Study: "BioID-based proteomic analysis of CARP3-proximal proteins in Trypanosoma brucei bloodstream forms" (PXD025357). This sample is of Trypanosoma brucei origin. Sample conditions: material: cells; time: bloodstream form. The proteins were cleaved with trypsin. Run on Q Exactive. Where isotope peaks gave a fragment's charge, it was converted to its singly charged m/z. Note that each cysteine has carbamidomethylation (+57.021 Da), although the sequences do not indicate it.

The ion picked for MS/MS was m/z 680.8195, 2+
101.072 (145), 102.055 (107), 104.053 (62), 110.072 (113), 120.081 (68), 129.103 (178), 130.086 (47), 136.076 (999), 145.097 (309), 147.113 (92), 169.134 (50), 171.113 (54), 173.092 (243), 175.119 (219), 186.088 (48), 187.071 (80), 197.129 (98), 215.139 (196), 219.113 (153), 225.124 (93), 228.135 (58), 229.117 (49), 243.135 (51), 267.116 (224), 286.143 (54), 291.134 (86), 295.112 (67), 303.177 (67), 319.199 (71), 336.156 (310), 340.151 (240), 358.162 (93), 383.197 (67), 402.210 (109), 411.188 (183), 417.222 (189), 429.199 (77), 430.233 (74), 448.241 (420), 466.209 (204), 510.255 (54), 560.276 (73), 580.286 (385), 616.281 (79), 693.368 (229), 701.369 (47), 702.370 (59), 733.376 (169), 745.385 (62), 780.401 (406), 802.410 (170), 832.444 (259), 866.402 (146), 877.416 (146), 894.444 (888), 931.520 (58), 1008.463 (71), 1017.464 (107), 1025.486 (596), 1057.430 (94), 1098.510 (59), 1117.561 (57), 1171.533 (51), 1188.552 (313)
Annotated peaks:
175.119,y1
303.177,y2
417.222,y3
580.286,y4
693.368,y5
780.401,y6
894.444,y7
1025.486,y8
1188.552,y9
173.092,b2
336.156,b3
877.416,y7-17
1008.463,y8-17
1171.533,y9-17
145.097,a2
267.116,int YM-28
295.112,int YM
101.072,Imm-Q
104.053,Imm-M
136.076,Imm-Y
Rank 1: TAYMNSLYNQR
Match probability: 99%
Lower-ranked matches: none
PTMs: none
Error: +0.2 ppm
Matched intensity: 56%
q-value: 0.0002
Neutral mass: 1359.624 Da